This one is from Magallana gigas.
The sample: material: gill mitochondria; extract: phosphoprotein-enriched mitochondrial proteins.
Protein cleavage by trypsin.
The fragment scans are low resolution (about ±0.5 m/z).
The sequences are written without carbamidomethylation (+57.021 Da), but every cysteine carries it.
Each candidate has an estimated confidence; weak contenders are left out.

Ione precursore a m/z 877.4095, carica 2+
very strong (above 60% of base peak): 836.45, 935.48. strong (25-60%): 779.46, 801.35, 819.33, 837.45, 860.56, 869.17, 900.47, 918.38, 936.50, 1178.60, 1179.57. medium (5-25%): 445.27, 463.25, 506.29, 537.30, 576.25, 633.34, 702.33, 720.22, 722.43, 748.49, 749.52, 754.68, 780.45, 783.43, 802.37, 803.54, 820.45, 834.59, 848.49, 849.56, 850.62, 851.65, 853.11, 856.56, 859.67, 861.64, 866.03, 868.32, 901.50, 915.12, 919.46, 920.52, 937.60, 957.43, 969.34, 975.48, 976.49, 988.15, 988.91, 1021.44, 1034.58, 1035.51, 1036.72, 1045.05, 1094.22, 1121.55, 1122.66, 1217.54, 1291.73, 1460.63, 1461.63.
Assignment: DMSEIGSVVGGNANEFK 0.99
Molecular formula: C73H116N20O28S; Monoisotopic mass: 1752.7989 Da; Error: +3.2 ppm; Cleavages seen: 11 of 16; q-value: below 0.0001; Observed mass: 1752.804 Da; Order taken from the database: D1-M2, S3-E4, N12-A13, N14-E15, F16-K17
Ions assigned:
m/z 463.25: b4
m/z 537.30: y4
m/z 576.25: b5
m/z 633.34: b6
m/z 702.33: b7-H2O
m/z 720.22: b7
m/z 722.43: y6
m/z 754.68: y15^2
m/z 779.46: y7
m/z 780.45: y7 M+1
m/z 801.35: b8-H2O
m/z 802.37: b8-H2O M+1
m/z 819.33: b8
m/z 820.45: b8 M+1
m/z 836.45: y8
m/z 837.45: y8 M+1
m/z 868.32: precursor-H2O^2
m/z 900.47: b9-H2O
m/z 901.50: b9-H2O M+1
m/z 918.38: b9
m/z 919.46: b9 M+1
m/z 935.48: y9
m/z 936.50: y9 M+1
m/z 957.43: b10-H2O
m/z 975.48: b10
m/z 976.49: b10 M+1
m/z 1034.58: y10
m/z 1035.51: y10 M+1
m/z 1121.55: y11
m/z 1122.66: y11 M+1
m/z 1178.60: y12
m/z 1179.57: y12 M+1
m/z 1217.54: b13
m/z 1291.73: y13
m/z 1460.63: b15
m/z 1461.63: b15 M+1